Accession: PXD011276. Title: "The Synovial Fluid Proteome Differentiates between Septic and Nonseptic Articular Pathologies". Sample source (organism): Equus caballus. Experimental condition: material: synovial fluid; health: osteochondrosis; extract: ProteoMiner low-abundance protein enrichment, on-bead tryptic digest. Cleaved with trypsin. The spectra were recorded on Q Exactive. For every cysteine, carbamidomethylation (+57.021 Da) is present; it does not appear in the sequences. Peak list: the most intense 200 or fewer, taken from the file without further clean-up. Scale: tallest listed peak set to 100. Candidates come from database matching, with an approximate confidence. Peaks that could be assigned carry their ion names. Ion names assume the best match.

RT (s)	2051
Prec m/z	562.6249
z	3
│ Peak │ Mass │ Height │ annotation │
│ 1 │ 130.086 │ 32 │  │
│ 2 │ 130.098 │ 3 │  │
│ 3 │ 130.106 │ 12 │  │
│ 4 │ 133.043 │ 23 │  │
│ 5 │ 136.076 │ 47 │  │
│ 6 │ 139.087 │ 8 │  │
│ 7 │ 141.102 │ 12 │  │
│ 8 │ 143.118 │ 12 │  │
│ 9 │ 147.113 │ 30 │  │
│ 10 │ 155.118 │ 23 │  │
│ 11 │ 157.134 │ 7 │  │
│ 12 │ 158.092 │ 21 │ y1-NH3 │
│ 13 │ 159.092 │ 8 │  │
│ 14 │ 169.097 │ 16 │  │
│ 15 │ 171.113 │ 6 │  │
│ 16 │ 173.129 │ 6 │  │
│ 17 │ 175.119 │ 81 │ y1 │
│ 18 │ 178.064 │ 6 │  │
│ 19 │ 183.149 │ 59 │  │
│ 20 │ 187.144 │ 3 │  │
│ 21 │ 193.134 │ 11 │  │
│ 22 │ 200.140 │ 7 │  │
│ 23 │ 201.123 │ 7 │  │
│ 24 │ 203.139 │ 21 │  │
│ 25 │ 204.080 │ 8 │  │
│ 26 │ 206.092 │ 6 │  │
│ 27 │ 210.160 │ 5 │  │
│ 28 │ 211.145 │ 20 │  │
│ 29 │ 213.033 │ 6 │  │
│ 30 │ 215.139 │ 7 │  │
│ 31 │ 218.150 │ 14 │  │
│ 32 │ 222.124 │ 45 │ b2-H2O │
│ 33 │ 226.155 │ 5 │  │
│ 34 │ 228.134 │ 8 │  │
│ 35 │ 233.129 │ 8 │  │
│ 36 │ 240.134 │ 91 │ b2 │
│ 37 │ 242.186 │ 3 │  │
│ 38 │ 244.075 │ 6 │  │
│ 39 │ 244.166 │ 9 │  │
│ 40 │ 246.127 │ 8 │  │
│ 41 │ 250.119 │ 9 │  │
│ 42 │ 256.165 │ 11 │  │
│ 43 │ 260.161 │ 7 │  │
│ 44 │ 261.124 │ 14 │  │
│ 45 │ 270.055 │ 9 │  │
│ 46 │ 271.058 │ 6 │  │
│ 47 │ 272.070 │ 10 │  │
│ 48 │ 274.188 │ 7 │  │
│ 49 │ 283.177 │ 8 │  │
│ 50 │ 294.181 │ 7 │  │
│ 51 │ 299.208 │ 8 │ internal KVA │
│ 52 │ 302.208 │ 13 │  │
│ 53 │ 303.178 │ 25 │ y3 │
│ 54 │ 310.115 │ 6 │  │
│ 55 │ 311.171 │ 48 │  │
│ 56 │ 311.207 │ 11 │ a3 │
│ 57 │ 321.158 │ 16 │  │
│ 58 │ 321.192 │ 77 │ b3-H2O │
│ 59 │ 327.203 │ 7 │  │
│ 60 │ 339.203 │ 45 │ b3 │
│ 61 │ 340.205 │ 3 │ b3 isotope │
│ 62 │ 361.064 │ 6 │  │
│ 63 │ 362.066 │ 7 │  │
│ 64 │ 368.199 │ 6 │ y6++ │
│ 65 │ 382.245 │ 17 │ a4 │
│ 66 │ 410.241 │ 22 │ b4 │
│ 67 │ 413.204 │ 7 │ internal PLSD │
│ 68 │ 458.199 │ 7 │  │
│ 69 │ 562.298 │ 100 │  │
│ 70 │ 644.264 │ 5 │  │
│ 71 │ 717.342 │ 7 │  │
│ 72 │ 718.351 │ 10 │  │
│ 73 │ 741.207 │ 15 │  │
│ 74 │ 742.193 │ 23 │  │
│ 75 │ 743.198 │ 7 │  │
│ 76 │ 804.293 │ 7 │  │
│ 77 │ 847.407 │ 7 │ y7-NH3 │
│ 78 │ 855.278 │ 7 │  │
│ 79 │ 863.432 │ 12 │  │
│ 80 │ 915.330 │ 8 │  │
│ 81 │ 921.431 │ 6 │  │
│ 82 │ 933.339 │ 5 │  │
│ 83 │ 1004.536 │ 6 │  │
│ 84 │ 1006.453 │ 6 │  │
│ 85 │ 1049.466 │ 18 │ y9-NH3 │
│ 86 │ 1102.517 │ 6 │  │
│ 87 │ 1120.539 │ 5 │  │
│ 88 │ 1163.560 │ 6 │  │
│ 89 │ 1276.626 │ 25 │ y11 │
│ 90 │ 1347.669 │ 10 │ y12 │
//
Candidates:
1) (pyro)-QKVAPLSDEFREGAR [90%]
Modifications: cyclisation to pyroglutamate on the N-terminus
Molecular formula: C73H116N22O24
Calculated mass: 1684.8533 Da
Matched intensity: 36%
Bonds covered: 6 of 14
Protein match: Apolipoprotein A-I (APOA1, A0A3Q2KK07)
Location: 118-132
Species: Equus caballus
Observed mass: 1684.853 Da